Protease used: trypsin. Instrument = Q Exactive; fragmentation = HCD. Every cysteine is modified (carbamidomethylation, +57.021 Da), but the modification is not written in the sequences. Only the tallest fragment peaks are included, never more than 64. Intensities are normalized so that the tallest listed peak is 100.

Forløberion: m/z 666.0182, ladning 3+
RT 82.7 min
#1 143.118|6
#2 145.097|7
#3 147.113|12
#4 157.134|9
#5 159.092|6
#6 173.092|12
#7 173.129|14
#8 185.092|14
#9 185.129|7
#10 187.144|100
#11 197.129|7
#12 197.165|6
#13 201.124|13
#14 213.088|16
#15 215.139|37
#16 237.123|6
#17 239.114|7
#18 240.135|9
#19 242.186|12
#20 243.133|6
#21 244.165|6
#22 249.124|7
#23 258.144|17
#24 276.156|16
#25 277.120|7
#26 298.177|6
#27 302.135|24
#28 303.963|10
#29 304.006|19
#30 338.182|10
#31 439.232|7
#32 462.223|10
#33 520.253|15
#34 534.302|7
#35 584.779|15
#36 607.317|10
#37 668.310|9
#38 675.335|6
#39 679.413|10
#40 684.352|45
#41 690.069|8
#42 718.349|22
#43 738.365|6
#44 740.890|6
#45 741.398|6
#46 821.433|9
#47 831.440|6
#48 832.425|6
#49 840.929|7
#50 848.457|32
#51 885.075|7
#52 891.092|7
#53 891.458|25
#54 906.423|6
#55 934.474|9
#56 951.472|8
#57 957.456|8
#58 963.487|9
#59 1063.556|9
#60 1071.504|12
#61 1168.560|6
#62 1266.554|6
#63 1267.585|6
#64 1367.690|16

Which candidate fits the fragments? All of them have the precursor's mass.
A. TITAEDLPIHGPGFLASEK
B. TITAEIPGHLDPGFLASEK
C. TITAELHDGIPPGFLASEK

B, sequence TITAEIPGHLDPGFLASEK.

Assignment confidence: 99%
Assignments:
m/z 147.113: y1
m/z 276.156: y2
m/z 848.457: y8
m/z 963.487: y9
m/z 607.317: y11++
m/z 1367.690: y13
m/z 684.352: y13++
m/z 740.890: y14++
m/z 840.929: y16++
m/z 891.458: y17++
m/z 215.139: b2
m/z 258.144: y2-H2O
m/z 173.092: y3-H2O++
m/z 831.440: y8-NH3
m/z 675.335: y13-H2O++
m/z 832.425: y16-NH3++
m/z 197.129: b2-H2O
m/z 298.177: b3-H2O
m/z 187.144: a2
m/z 157.134: LA-CO internal
m/z 185.092: DP-CO internal
m/z 185.129: LA internal
m/z 213.088: DP internal
m/z 243.133: EI internal
m/z 302.135: TAE internal
m/z 520.253: PGHLD internal
m/z 741.398: y14++ isotope